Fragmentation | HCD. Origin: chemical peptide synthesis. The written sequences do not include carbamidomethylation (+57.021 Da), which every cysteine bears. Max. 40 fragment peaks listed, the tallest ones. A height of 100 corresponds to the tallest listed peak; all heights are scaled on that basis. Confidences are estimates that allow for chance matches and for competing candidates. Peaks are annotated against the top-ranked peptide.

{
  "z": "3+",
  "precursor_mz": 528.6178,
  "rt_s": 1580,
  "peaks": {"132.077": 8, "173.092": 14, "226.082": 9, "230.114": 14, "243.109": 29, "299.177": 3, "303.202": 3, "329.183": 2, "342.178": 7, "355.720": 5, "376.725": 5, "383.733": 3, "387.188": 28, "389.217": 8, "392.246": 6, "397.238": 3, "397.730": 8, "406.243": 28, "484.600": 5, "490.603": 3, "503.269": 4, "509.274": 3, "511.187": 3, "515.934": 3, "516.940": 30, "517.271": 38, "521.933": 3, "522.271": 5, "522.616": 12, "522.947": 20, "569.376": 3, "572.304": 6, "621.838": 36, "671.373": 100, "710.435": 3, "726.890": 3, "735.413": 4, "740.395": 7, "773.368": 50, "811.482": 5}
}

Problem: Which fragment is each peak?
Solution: 226.082 is b2-NH3, 243.109 is b2, 299.177 is b5++, 303.202 is y3, 342.178 is b3, 355.720 is b6++, 387.188 is y7++, 397.238 is b7-H2O++, 397.730 is b7-NH3++, 406.243 is b7++, 490.603 is y13+++, 522.616 is parent-H2O+++, 522.947 is parent-NH3+++, 572.304 is y10++, 621.838 is y11++, 671.373 is y12++, 710.435 is b6, 726.890 is y13-NH3++, 773.368 is y7, 811.482 is b7

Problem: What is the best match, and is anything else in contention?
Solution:
#1 NQVVRLTPEEDGVK	99%